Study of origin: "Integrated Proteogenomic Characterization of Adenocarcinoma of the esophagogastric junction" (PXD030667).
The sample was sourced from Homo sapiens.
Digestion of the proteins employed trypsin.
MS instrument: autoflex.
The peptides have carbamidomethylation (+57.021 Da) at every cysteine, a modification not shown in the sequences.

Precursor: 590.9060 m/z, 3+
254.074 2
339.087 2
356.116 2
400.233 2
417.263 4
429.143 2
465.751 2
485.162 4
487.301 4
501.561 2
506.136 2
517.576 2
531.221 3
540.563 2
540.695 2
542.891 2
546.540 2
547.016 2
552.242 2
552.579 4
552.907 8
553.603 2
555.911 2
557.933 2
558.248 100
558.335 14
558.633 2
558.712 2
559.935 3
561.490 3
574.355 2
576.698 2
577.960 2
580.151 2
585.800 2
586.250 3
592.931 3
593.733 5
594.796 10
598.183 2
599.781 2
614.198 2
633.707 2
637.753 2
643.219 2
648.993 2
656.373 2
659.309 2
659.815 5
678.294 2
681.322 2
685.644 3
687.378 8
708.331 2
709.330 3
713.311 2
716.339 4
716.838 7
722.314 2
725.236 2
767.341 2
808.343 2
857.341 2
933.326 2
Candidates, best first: {"GS[Phospho]DNEEEDKEAAQLR": "very high"}
Modifications: phosphorylation on S2
Elemental formula: C66H108N21O34P
Error: -8.1 ppm
Intensity explained: 58%
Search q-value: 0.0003
From protein: Elongation factor 1-delta (EEF1D, P29692)
Organism: Homo sapiens
Specificity: one end was not made by the enzyme
Stretches of unproven order: S2-D3, D8-K9, A12-R15
Ions assigned: 356.116 -> b4-H3PO4, 465.751 -> y8²⁺, 485.162 -> b5-H3PO4, 487.301 -> y4, 558.248 -> prec-H3PO4³⁺, 558.335 -> y5, 585.800 -> y10-H2O²⁺, 593.733 -> b11-H3PO4²⁺, 594.796 -> y10²⁺, 598.183 -> b10-H2O²⁺, 614.198 -> b6-H3PO4, 633.707 -> b11-H2O²⁺, 659.309 -> y11²⁺, 687.378 -> y6, 716.339 -> y12²⁺, 857.341 -> y14²⁺